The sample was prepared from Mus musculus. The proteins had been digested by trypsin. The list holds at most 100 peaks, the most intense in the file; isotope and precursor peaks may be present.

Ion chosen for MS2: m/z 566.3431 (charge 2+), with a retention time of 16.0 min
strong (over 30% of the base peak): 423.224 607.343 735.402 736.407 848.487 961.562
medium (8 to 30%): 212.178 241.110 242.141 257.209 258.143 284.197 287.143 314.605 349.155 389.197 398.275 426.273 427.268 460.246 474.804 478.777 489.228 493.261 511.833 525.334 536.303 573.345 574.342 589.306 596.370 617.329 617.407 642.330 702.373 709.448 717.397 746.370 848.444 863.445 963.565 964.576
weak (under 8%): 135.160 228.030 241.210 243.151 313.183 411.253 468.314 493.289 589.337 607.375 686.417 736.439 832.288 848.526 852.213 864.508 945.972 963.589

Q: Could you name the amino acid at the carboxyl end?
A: Lysine, K.

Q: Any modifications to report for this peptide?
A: Reportable modification: yes; carbamidomethylation on the N-terminus.

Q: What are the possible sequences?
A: {"[Carbamidomethyl]-ILLQAIFEK": 0.90}

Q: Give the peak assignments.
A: y3 (423.224); y4 (536.303); y5 (607.343); y6 (735.402); y7 (848.487); y8 (961.562); b2 (284.197); b4 (525.334); b5 (596.370); b6 (709.448); y2-H2O (258.143); y5-H2O (589.337); y6-H2O (717.397); LQA internal (313.183); y6 13C (736.407)

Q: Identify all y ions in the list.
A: y3, y4, y5, y6, y7 and y8.

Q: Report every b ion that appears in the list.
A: b2, b4, b5 and b6.

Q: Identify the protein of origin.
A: EF-hand calcium-binding domain-containing protein 5 (Efcab5, A0JP43), residues 776 to 784.